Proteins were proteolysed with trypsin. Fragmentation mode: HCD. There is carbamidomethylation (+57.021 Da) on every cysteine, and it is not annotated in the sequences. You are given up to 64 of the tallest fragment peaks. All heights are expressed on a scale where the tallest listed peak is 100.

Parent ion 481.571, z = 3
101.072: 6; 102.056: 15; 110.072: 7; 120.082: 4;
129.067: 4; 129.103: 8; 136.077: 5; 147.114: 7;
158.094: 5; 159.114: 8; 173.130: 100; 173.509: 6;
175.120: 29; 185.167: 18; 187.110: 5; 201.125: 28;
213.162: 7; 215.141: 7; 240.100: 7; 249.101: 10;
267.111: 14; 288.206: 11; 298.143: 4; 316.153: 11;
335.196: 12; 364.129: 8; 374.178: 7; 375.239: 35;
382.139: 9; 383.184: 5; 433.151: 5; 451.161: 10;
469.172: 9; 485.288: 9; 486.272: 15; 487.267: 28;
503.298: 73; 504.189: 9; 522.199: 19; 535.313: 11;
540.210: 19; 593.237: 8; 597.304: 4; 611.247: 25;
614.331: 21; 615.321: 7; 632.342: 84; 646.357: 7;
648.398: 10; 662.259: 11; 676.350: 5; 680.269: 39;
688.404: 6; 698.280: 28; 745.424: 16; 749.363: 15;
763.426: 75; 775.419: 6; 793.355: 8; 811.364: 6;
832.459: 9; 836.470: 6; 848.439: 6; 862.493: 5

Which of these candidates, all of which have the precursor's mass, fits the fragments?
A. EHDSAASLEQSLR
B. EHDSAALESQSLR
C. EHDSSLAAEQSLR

A
Matched b and y ions per candidate: 14 for A, 10 for B and 9 for C.

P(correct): 0.99
Annotation: {"175.120": "y1", "288.206": "y2", "375.239": "y3", "503.298": "y4", "632.342": "y5", "745.424": "y6", "832.459": "y7", "267.111": "b2", "382.139": "b3", "469.172": "b4", "540.210": "b5", "611.247": "b6", "698.280": "b7", "811.364": "b8", "158.094": "y1-NH3", "485.288": "y4-H2O", "486.272": "y4-NH3", "614.331": "y5-H2O", "615.321": "y5-NH3", "249.101": "b2-H2O", "364.129": "b3-H2O", "451.161": "b4-H2O", "522.199": "b5-H2O", "593.237": "b6-H2O", "680.269": "b7-H2O", "793.355": "b8-H2O", "102.056": "a1", "173.130": "internal-SL-CO", "201.125": "internal-SL", "101.072": "imm(Q)", "110.072": "imm(H)"}